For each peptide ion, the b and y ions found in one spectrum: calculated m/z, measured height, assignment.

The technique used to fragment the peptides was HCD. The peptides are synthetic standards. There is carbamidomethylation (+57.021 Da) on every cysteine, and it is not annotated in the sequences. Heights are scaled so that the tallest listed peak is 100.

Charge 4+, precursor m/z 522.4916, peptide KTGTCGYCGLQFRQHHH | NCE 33
mz: 156.077, int: 100 (y1)
mz: 230.150, int: 1 (b2)
mz: 287.171, int: 1 (b3)
mz: 293.136, int: 9 (y2)
mz: 303.139, int: 2 (b6^2)
mz: 388.219, int: 3 (b4)
mz: 430.195, int: 1 (y3)
mz: 431.215, int: 2 (y6^2)
mz: 440.544, int: 5 (y10^3)
mz: 495.244, int: 7 (y7^2)
mz: 548.250, int: 3 (b5)
mz: 551.786, int: 5 (y8^2)
mz: 580.297, int: 35 (y9^2)
mz: 605.271, int: 28 (b6)
mz: 660.312, int: 42 (y10^2)
mz: 714.354, int: 1 (y5)
mz: 741.844, int: 4 (y11^2)
mz: 768.334, int: 7 (b7)
mz: 770.355, int: 5 (y12^2)
mz: 861.423, int: 1 (y6)

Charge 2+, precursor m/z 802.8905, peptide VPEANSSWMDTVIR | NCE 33
mz: 175.119, int: 47 (y1)
mz: 197.128, int: 31 (b2)
mz: 288.203, int: 11 (y2)
mz: 326.171, int: 42 (b3)
mz: 387.271, int: 9 (y3)
mz: 397.208, int: 13 (b4)
mz: 488.319, int: 46 (y4)
mz: 511.251, int: 7 (b5)
mz: 598.283, int: 6 (b6)
mz: 603.346, int: 19 (y5)
mz: 734.387, int: 39 (y6)
mz: 753.356, int: 100 (y13^2)
mz: 920.466, int: 43 (y7)
mz: 1007.498, int: 49 (y8)
mz: 1094.530, int: 64 (y9)
mz: 1208.573, int: 51 (y10)
mz: 1279.610, int: 64 (y11)
mz: 1408.653, int: 49 (y12)
mz: 1505.705, int: 9 (y13)

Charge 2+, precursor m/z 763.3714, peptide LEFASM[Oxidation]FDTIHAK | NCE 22
mz: 147.113, int: 5 (y1)
mz: 218.150, int: 11 (y2)
mz: 243.134, int: 28 (b2)
mz: 355.209, int: 18 (y3)
mz: 390.202, int: 18 (b3)
mz: 461.239, int: 9 (b4)
mz: 468.293, int: 3 (y4)
mz: 533.255, int: 8 (y9^2)
mz: 548.271, int: 3 (b5)
mz: 568.774, int: 8 (y10^2)
mz: 569.341, int: 9 (y5)
mz: 642.308, int: 100 (y11^2)
mz: 654.800, int: 1 (b11^2)
mz: 684.367, int: 9 (y6)
mz: 690.319, int: 3 (b12^2)
mz: 695.307, int: 5 (b6)
mz: 706.829, int: 12 (y12^2)
mz: 831.436, int: 16 (y7)
mz: 842.375, int: 2 (b7)
mz: 957.402, int: 5 (b8)
mz: 978.471, int: 11 (y8)
mz: 1058.450, int: 2 (b9)
mz: 1065.503, int: 34 (y9)
mz: 1136.541, int: 20 (y10)
mz: 1171.534, int: 4 (b10)
mz: 1283.609, int: 15 (y11)
mz: 1308.593, int: 8 (b11)
mz: 1379.630, int: 4 (b12)

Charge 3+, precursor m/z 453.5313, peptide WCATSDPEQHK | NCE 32
mz: 147.113, int: 13 (y1)
mz: 284.172, int: 26 (y2)
mz: 319.666, int: 100 (y5^2)
mz: 347.117, int: 21 (b2)
mz: 412.230, int: 12 (y3)
mz: 418.154, int: 7 (b3)
mz: 420.696, int: 5 (y7^2)
mz: 471.220, int: 6 (y8^2)
mz: 506.738, int: 3 (y9^2)
mz: 519.202, int: 3 (b4)
mz: 541.273, int: 24 (y4)
mz: 586.754, int: 3 (y10^2)
mz: 638.326, int: 84 (y5)
mz: 721.261, int: 3 (b6)
mz: 753.353, int: 10 (y6)
mz: 840.385, int: 15 (y7)
mz: 941.432, int: 13 (y8)
mz: 1012.469, int: 2 (y9)

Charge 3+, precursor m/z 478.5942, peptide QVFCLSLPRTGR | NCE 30
mz: 175.119, int: 3 (y1)
mz: 228.134, int: 4 (b2)
mz: 293.675, int: 6 (y5^2)
mz: 333.188, int: 1 (y3)
mz: 350.217, int: 5 (y6^2)
mz: 375.203, int: 3 (b3)
mz: 393.733, int: 28 (y7^2)
mz: 450.275, int: 43 (y8^2)
mz: 530.290, int: 55 (y9^2)
mz: 586.342, int: 2 (y5)
mz: 603.824, int: 100 (y10^2)
mz: 653.358, int: 9 (y11^2)
mz: 786.458, int: 1 (y7)

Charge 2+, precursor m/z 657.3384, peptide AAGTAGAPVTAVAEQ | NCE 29
mz: 143.081, int: 4 (b2)
mz: 147.076, int: 100 (y1)
mz: 200.103, int: 4 (b3)
mz: 276.119, int: 18 (y2)
mz: 301.151, int: 8 (b4)
mz: 347.156, int: 16 (y3)
mz: 372.188, int: 6 (b5)
mz: 429.209, int: 7 (b6)
mz: 446.225, int: 7 (y4)
mz: 500.246, int: 16 (b7)
mz: 517.262, int: 3 (y5)
mz: 618.309, int: 4 (y6)
mz: 696.367, int: 6 (b9)
mz: 797.415, int: 7 (b10)
mz: 814.430, int: 12 (y8)
mz: 868.452, int: 15 (b11)
mz: 885.468, int: 1 (y9)
mz: 942.489, int: 2 (y10)
mz: 967.521, int: 8 (b12)
mz: 1013.526, int: 1 (y11)
mz: 1038.558, int: 4 (b13)
mz: 1167.600, int: 4 (b14)

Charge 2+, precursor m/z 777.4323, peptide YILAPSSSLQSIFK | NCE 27
mz: 147.113, int: 1 (y1)
mz: 277.155, int: 40 (b2)
mz: 294.181, int: 2 (y2)
mz: 390.239, int: 36 (b3)
mz: 407.265, int: 1 (y3)
mz: 461.276, int: 14 (b4)
mz: 494.297, int: 2 (y4)
mz: 547.298, int: 37 (y10^2)
mz: 558.329, int: 1 (b5)
mz: 582.817, int: 8 (y11^2)
mz: 622.356, int: 2 (y5)
mz: 639.359, int: 1 (y12^2)
mz: 645.361, int: 1 (b6)
mz: 695.901, int: 1 (y13^2)
mz: 732.393, int: 1 (b7)
mz: 735.440, int: 1 (y6)
mz: 819.425, int: 1 (b8)
mz: 822.472, int: 2 (y7)
mz: 909.504, int: 3 (y8)
mz: 996.536, int: 5 (y9)
mz: 1060.567, int: 1 (b10)
mz: 1093.589, int: 100 (y10)
mz: 1147.599, int: 1 (b11)
mz: 1164.626, int: 20 (y11)
mz: 1260.683, int: 1 (b12)
mz: 1277.710, int: 21 (y12)
mz: 1390.794, int: 1 (y13)

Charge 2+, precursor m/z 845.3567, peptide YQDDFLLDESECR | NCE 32
mz: 175.119, int: 13 (y1)
mz: 292.129, int: 46 (b2)
mz: 335.150, int: 32 (y2)
mz: 407.156, int: 16 (b3)
mz: 464.192, int: 7 (y3)
mz: 522.183, int: 15 (b4)
mz: 551.224, int: 36 (y4)
mz: 669.251, int: 3 (b5)
mz: 680.267, int: 67 (y5)
mz: 782.336, int: 3 (b6)
mz: 795.294, int: 80 (y6)
mz: 908.378, int: 100 (y7)
mz: 1021.462, int: 67 (y8)
mz: 1168.530, int: 39 (y9)
mz: 1283.557, int: 26 (y10)
mz: 1398.584, int: 72 (y11)